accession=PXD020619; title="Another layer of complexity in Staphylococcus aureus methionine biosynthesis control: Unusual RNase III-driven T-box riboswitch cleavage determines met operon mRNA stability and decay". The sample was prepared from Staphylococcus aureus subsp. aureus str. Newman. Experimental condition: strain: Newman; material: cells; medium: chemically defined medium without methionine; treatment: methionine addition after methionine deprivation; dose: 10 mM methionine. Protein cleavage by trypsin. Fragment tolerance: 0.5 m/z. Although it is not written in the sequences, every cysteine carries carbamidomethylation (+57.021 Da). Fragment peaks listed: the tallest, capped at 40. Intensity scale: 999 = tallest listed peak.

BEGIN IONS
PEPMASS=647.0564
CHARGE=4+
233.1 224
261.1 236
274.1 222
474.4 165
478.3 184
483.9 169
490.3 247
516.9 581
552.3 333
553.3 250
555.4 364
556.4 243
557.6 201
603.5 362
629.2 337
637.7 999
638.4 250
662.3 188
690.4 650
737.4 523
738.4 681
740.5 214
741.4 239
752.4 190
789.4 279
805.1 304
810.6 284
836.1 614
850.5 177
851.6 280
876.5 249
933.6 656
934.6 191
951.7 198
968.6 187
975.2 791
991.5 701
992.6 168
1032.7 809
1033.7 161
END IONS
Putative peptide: YERFQNQSFKNLDYDFESVR - fairly high, 90%
Modified residues: none; Mass error: -0.7 ppm; Explained intensity: 20%; Bond coverage: 7 of 19; Protein: 5-methyltetrahydropteroyltriglutamate--homocysteine methyltransferase (metE, A6QE38); Taxon: Staphylococcus aureus; Neutral mass: 2584.196 Da; Order not shown by the fragments: Y1-Q7, S8-K10, N11-D13, E17-S18, V19-R20
Marked peaks:
- y2, 274.1
- b7++, 483.9
- y4, 490.3
- y10++, 629.2
- y6, 752.4
- y13++, 810.6
- b13++, 836.1
- b15++, 975.2